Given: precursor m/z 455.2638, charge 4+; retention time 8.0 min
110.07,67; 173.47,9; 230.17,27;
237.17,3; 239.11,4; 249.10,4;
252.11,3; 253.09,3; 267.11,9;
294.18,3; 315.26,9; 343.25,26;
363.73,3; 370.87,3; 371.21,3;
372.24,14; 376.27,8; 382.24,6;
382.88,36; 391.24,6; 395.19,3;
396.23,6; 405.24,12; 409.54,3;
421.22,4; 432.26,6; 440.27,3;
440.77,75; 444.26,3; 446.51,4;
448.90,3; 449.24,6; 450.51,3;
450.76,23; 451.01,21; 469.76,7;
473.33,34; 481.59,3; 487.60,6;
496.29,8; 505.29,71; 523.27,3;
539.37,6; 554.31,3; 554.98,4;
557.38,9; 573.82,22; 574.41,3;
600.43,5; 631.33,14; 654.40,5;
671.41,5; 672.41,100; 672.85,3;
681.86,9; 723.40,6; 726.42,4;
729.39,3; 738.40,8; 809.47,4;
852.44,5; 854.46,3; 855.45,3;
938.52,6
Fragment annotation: 376.27 y1 +K(tmt), 473.33 y2 +P, 237.17 y2²⁺, 372.24 y4²⁺ +NR, 440.77 y5²⁺ +H, 294.18 y5³⁺, 505.29 y6²⁺ +E, 573.82 y7²⁺ +H, 382.88 y7³⁺, 631.33 y8²⁺ +D, 421.22 y8³⁺, 681.86 y9²⁺ +T, 738.40 y10²⁺ +I, 343.25 b1 +(tmt)-I, 557.38 b3 +IT, 672.41 b4 +D, 809.47 b5 +H, 405.24 b5²⁺, 938.52 b6 +E, 469.76 b6²⁺, 449.24 b9³⁺ +HNR, 481.59 b10³⁺ +P, 363.73 y4-NH3²⁺, 432.26 y5-NH3²⁺, 496.29 y6-H2O²⁺, 672.85 y9-H2O²⁺, 729.39 y10-H2O²⁺, 539.37 b3-H2O, 654.40 b4-H2O, 396.23 b5-H2O²⁺, 315.26 a1, 450.76 parent-H2O⁴⁺, 451.01 parent-NH3⁴⁺, 239.11 int HE-CO, 249.10 int HE-H2O, 252.11 int HN, 253.09 int DH, 267.11 int HE, 110.07 Imm-H, 230.17 intact tag
Possible sequences:
  (tmt)-IITDHEHNRPK(tmt) (0.99)
Molecular formula: C74[13C]8H134N22[15N]2O22 | Error: -2.9 ppm | Backbone bonds with an ion: 9 of 10 | Protein: Translation initiation factor 4B-like protein (CTHT_0026950, G0S6U9) | Species: Chaetomium thermophilum | Order not shown by the fragments: N8-R9

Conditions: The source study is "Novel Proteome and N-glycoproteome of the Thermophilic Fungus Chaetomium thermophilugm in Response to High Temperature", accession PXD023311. Species: Thermochaetoides thermophila. The sample: strain: CGMCC 3.17990; material: mycelium; medium: CCM medium; time: 3 days growth; temperature: 30, 50 and 55 °C mixed in one TMT set; fraction: 5. Digested with trypsin. The fragmentation method was HCD, and the measurements were made on Q Exactive Plus.